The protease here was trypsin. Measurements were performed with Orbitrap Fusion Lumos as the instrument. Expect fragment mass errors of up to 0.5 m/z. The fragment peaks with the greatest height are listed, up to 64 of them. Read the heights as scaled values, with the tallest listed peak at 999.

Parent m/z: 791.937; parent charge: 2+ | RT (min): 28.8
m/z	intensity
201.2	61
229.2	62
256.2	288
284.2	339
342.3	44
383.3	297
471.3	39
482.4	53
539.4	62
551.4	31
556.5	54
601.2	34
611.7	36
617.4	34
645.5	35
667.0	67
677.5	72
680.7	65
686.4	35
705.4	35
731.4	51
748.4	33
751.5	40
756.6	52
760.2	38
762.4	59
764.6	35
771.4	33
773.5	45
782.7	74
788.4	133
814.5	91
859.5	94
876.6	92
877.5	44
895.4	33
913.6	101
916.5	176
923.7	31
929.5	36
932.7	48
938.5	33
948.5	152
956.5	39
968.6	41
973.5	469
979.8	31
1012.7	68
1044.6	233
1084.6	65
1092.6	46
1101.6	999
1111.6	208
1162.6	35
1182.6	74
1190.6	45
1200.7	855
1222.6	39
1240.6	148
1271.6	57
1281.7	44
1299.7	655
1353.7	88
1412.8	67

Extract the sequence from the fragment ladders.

Given a precursor m/z of 791.937 and a charge of 2+, the neutral mass equals 1581.859 Da.

From a start of water plus a proton (19.018), the y ions read from the C-terminal end:
y 617.4: +598.4 = a gap of unknown composition
y 731.4: +114.0 = N
y 788.4: +57.0 = G
y 859.5: +71.1 = A
y 916.5: +57.0 = G
y 973.5: +57.0 = G
y 1044.6: +71.1 = A
y 1101.6: +57.0 = G
y 1200.7: +99.1 = V
y 1299.7: +99.0 = V
y 1412.8: +113.1 = L/I
End of the y ladder to MH+: 170.1 = L/I with the terminal +57.02

b ions read from the N-terminal end; the starting point is a proton (1.007):
b2 284.2: +283.2 = tentatively P + W, order unknown
b3 383.3: +99.1 = V
b4 482.4: +99.1 = V
b5 539.4: +57.0 = G

That gives (cam)-LLVVGAGGAGN<598.4>; these steps do not settle the rest. I and L are not distinguished.

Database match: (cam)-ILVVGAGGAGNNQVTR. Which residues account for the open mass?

598.4 = NQVTR (calculated 598.319)
Total: 1581.859 Da calculated, 1581.859 Da from the precursor.

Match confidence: 0.85
Identified fragments:
y5 617.4
y6 731.4
y7 788.4
y8 859.5
y9 916.5
y10 973.5
y11 1044.6
y12 1101.6
y12^2 551.4
y13 1200.7
y14 1299.7
y15 1412.8
b2 284.2
b3 383.3
b4 482.4
b5 539.4
y7-NH3 771.4
y10-NH3 956.5
y12-NH3 1084.6
y13-H2O 1182.6
y14-H2O 1281.7
b11-H2O 948.5
b13-H2O 1190.6
a2 256.2
a11 938.5